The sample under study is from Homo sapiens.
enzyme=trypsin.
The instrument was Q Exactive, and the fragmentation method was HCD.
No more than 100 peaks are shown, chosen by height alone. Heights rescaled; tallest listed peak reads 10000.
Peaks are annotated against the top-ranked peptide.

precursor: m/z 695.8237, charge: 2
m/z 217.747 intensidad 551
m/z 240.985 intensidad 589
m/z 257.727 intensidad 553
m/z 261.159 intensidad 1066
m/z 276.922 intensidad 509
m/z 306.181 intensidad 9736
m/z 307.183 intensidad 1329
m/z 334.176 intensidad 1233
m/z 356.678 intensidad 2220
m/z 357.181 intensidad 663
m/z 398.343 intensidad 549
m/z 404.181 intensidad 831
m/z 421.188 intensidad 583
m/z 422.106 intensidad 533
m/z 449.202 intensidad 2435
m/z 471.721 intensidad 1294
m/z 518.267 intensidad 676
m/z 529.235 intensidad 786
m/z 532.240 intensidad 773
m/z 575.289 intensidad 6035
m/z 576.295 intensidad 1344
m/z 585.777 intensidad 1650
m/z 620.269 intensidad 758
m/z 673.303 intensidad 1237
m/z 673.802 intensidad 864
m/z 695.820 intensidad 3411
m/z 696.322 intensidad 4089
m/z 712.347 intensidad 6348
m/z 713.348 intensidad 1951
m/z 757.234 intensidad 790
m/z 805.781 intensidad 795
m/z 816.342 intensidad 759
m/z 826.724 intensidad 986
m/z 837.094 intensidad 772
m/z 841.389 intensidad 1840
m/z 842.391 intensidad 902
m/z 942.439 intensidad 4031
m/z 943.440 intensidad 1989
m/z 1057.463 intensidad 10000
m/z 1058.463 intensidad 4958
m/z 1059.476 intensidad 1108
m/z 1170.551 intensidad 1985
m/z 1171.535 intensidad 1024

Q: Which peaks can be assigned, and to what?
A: 518.267 = y5 | 575.289 = y6 +G | 712.347 = y7 +H | 356.678 = y7^2+ | 841.389 = y8 +E | 942.439 = y9 +T | 471.721 = y9^2+ | 1057.463 = y10 +D | 529.235 = y10^2+ | 1170.551 = y11 +I | 585.777 = y11^2+ | 334.176 = b2 +[Carbamidomethyl]-YI | 449.202 = b3 +D | 532.240 = b4-18 | 306.181 = a2 | 695.820 = precursor^2+ | 307.183 = a2 isotope | 357.181 = y7^2+ isotope | 576.295 = y6 isotope | 696.322 = precursor^2+ isotope | 713.348 = y7 isotope | 842.391 = y8 isotope | 943.440 = y9 isotope | 1058.463 = y10 isotope

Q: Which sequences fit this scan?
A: [Carbamidomethyl]-YIDTEHGGSQAR [probable, 85%]

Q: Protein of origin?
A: Protein transport protein Sec23A (SEC23A, Q15436), residues 705 to 716.

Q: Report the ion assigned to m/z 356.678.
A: The peak at m/z 356.678 is assigned to y7^2+, which represents the last 7 residues (HGGSQAR), charge 2+.

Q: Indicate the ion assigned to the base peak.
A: The annotation at m/z 1057.463 is y10, which stands for the last 10 residues (DTEHGGSQAR), charge 1+.

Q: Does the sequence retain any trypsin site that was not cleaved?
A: No, none.